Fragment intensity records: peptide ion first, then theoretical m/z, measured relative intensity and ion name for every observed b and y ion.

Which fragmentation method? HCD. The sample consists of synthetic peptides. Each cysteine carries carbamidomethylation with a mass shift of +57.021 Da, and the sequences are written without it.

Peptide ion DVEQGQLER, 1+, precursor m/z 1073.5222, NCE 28
175.119  460 y1;
344.145  50 b3;
472.204  70 b4;
529.225  50 b5;
545.304  60 y4;
602.326  80 y5;
657.284  140 b6;
730.384  530 y6;
770.368  150 b7;
958.495  1000 y8

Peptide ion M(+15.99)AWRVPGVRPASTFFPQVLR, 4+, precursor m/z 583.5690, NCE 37
175.119  210 y1;
281.134  40 b4^2;
288.203  50 y2;
306.695  270 y5^2;
387.271  150 y3;
515.330  190 y4;
535.290  30 b9^2;
561.260  50 b4;
583.322  150 y10^2;
583.816  40 b10^2;
612.383  1000 y5;
705.065  100 y18^3;
713.375  130 b13^2;
728.745  50 y19^3;
759.451  100 y6;
786.909  150 b14^2;
836.470  180 y15^2;
860.443  40 b15^2;
913.471  30 b8

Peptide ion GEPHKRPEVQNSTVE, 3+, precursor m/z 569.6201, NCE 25
148.060  750 y1;
187.071  20 b2;
247.129  270 y2;
348.177  10 y3;
421.183  20 b4;
466.241  20 b8^2;
579.804  50 b10^2;
636.826  120 b11^2;
680.342  140 b12^2;
730.866  1000 b13^2;
760.894  20 y13^2;
780.400  1000 b14^2